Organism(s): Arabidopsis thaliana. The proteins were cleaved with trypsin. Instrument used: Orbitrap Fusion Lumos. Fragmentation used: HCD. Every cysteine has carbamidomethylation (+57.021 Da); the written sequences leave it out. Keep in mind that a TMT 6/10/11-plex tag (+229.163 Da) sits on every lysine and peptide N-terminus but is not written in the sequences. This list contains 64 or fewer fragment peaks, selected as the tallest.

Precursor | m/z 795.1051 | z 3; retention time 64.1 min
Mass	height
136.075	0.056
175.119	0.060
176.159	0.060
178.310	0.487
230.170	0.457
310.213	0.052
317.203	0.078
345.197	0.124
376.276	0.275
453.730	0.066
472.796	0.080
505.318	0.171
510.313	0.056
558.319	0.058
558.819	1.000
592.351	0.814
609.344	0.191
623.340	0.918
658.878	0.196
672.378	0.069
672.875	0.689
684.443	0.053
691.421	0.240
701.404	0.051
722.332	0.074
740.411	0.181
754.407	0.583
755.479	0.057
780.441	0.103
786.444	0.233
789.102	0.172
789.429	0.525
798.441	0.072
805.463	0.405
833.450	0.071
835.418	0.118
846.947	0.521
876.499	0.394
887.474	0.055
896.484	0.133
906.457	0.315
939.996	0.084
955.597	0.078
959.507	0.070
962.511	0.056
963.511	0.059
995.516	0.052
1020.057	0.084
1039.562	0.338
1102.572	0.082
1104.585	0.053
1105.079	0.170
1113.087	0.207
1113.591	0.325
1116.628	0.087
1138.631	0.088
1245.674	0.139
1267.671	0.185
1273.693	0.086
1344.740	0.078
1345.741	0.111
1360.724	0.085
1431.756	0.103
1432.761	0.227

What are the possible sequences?
DLKEGDEVYANVSEK (confidence 99%)

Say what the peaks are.
| m/z | ion |
|---|---|
| 558.819 | b6++ |
| 623.340 | b7++ |
| 592.351 | y3 |
| 672.875 | b8++ |
| 754.407 | b9++ |
| 789.429 | p-NH3+++ |
| 846.947 | b11++ |
| 230.170 | whole tag |
| 805.463 | y5 |
| 876.499 | y6 |
| 1039.562 | y7 |
| 376.276 | y1 |
| 691.421 | y4 |
| 1267.671 | y9 |
| 789.102 | p-H2O+++ |
| 505.318 | y2 |
| 1245.674 | b7 |
| 896.484 | b12++ |
| 345.197 | b1 |
| 1345.741 | b8 iso1 |
| 1138.631 | y8 |
| 1116.628 | b6 |
| 1020.057 | y14++ |
| 939.996 | b13++ |
| 472.796 | b4++ |
| 1344.740 | b8 |
| 317.203 | a1 |
| 963.511 | y13++ |
| 136.075 | immonium Y |
| 887.474 | b12-H2O++ |
| 995.516 | b14-H2O++ |
Probable second peptide in the scan: SCSASLAPVILSR (2+, m/z 795.45): y1 175.119, y6 684.443, b5 722.332, y7 755.479, b6 835.418, b7 906.457, y9 955.597, b9 1102.572, y12 1273.693